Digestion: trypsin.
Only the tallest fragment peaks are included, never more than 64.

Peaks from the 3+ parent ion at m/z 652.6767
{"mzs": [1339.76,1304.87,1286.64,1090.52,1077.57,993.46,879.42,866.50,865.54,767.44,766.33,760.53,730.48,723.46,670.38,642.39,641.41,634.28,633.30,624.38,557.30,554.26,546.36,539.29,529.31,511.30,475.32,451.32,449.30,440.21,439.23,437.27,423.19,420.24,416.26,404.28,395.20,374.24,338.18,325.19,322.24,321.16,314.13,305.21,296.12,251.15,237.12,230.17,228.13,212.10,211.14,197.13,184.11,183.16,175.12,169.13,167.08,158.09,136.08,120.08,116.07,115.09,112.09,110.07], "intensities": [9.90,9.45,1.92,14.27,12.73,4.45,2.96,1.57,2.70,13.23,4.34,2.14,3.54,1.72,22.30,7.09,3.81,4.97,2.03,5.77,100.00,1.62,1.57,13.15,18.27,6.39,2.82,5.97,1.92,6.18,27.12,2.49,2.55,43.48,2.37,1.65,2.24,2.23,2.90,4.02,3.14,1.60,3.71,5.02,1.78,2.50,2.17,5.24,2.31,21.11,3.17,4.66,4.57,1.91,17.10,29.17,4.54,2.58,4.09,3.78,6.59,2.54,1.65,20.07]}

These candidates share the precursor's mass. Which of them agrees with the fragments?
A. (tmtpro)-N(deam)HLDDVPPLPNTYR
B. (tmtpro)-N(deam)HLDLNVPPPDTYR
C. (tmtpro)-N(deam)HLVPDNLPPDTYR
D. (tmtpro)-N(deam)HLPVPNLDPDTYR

The answer is D.

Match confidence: 0.99
Assignments: imm H (110.07); imm R-NH3 (112.09); imm Y (136.08); y1-NH3 (158.09); internal-PV-CO (169.13); y1 (175.12); internal-PN-CO (184.11); internal-PV (197.13); internal-LP (211.14); internal-PN (212.10); internal-NL (228.13); internal-HL (251.15); internal-PDT-H2O (296.12); intact tag (305.21); internal-PDT (314.13); y2-NH3 (321.16); internal-PNL (325.19); y2 (338.18); b1 (420.24); y3 (439.23); y7++ (440.21); a2 (529.31); b2-H2O (539.29); y4 (554.26); b2 (557.30); y5-H2O (633.30); y5-NH3 (634.28); a3 (642.39); b3 (670.38); y6 (766.33); b4 (767.44); b5 (866.50); y7 (879.42); y8 (993.46); y9 (1090.52); y11 (1286.64)